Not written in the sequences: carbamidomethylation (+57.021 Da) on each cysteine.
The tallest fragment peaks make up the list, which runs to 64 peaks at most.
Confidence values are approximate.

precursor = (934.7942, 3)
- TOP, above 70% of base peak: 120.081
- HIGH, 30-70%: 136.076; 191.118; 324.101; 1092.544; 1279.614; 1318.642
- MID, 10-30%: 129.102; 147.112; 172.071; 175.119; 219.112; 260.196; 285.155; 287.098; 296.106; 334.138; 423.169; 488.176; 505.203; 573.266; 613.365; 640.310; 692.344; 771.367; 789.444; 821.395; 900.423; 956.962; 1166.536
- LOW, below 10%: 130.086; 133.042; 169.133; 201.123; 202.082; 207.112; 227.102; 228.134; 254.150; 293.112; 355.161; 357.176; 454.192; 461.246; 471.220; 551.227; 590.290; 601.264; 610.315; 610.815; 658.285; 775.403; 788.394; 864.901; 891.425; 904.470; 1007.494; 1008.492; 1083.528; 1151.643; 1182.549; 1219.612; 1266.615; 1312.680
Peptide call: FADNGIGLTLASGGTFPYDDGSKQEIK selected as M+1
Est. probability: 0.90
Molecular formula: C124H189N31O43
Monoisotopic mass: 2800.3556 Da
Bond coverage: 14 of 26
From protein: Cell migration-inducing and hyaluronan-binding protein (CEMIP, Q8WUJ3)
Location: 808-834
Precursor neutral mass: 2801.361 Da (M+1 peak)
Peak assignments: 147.112 is y1, 260.196 is y2, 789.444 is y7, 904.470 is y8, 1279.614 is y11, 640.310 is y11^2+, 821.395 is y15^2+, 864.901 is y16^2+, 900.423 is y17^2+, 956.962 is y18^2+, 1007.494 is y19^2+, 1092.544 is y21^2+, 219.112 is b2, 334.138 is b3, 505.203 is b5, 788.394 is b8, 129.102 is y1-18, 130.086 is y1-17, 891.425 is y17-18^2+, 1083.528 is y21-18^2+, 1318.642 is y26-18^2+, 488.176 is b5-17, 601.264 is b6-17, 658.285 is b7-17, 771.367 is b8-17, 191.118 is a2, 172.071 is internal-NG, 202.082 is internal-SGG, 228.134 is internal-GIG, 285.155 is internal-NGI, 287.098 is internal-DNG, 120.081 is imm F, 136.076 is imm Y

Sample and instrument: Sampled organism(s): Homo sapiens. The sample: method: strong cation exchange fractionation; extract: strong cation exchange peptide fraction; fraction: SCX fraction 4. Proteolysis was carried out with trypsin. Fragmentation type: HCD.